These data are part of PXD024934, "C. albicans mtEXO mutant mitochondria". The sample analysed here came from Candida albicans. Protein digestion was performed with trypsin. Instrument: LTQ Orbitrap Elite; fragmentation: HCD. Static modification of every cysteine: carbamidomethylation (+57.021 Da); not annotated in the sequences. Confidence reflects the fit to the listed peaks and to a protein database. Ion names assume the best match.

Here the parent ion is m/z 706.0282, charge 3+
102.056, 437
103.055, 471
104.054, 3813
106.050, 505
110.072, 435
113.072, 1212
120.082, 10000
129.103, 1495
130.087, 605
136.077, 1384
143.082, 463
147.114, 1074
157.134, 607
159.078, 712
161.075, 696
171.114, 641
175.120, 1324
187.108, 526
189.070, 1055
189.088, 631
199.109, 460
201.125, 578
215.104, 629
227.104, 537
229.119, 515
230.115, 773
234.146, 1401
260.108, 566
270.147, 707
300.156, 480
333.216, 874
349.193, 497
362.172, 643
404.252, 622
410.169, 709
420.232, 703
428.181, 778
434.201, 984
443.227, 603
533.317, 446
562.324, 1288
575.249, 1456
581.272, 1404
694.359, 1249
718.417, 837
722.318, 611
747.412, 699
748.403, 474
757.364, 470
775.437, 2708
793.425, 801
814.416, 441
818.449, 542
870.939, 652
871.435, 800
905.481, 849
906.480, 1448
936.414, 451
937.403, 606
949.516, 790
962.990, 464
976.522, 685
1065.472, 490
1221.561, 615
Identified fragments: 102.056 = Imm-E, 104.054 = Imm-M, 120.082 = Imm-F, 129.103 = y1-H2O, 130.087 = y1-NH3, 147.114 = y1, 189.088 = b2, 201.125 = y2-NH3, 230.115 = int(AAS), 270.147 = b3-H2O, 300.156 = int(VEA), 349.193 = y3, 420.232 = y4, 533.317 = y5, 747.412 = y7, 818.449 = y8, 905.481 = y9, 976.522 = y10
Interpretation: STVEAFLSSFAASADVLAMAK
Est. probability: 0.90
Calculated monoisotopic mass: 2115.0558 Da
Intensity explained: 40%
Bonds covered: 9 of 20
Protein's organism: Candida albicans
Observed mass: 2115.063 Da
Stretches of unproven order: S1-T2, V3-A11, D15-V16, M19-A20